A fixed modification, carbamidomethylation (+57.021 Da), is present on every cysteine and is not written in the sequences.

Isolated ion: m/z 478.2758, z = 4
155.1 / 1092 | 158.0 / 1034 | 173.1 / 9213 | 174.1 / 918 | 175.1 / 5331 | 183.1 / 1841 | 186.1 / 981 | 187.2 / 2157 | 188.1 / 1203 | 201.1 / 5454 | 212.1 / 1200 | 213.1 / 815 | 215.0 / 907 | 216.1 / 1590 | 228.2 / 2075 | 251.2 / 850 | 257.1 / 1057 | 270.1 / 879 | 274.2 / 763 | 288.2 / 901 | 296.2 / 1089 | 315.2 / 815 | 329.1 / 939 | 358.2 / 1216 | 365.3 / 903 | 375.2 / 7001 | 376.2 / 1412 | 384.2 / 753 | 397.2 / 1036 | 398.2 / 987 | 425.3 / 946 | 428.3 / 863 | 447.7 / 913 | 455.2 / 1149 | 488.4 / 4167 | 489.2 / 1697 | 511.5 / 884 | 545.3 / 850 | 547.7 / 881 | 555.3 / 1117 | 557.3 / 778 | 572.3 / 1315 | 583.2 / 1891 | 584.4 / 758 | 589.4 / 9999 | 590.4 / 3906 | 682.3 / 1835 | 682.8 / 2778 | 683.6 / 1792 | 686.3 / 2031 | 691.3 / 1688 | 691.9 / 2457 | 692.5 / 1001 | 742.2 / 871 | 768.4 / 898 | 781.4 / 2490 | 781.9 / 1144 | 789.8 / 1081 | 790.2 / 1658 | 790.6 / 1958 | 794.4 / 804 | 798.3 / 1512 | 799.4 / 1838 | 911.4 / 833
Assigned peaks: y5 (589.4); a2 (173.1); y3 (375.2); b2 (201.1); y1 (175.1); y4 (488.4); y5 iso1 (590.4); y12++ (691.9); b2-H2O (183.1); y7 or y14++ (799.4); y4 iso1 (489.2); y3 iso1 (376.2); y3-NH3 (358.2); b3-H2O (296.2); y2-NH3 (257.1); b14++ (768.4); b4 (428.3); y2 (274.2)
Proposed sequence: LSINTPNSRQPLTITVR
Match probability: 99%
Chemical formula: C82H144N26O26; Calculated mass: 1909.0745 Da; Explained intensity: 51%; Cleavages seen: 8 of 16; From protein: Complement C3 (C3, P01027); Neutral mass: 1909.074 Da; Stretches of unproven order: L1-S2, I3-N4, P6-L12

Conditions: Sample organism: Mus musculus. Digestion protease: trypsin. The fragment scans are low resolution (about ±0.5 m/z).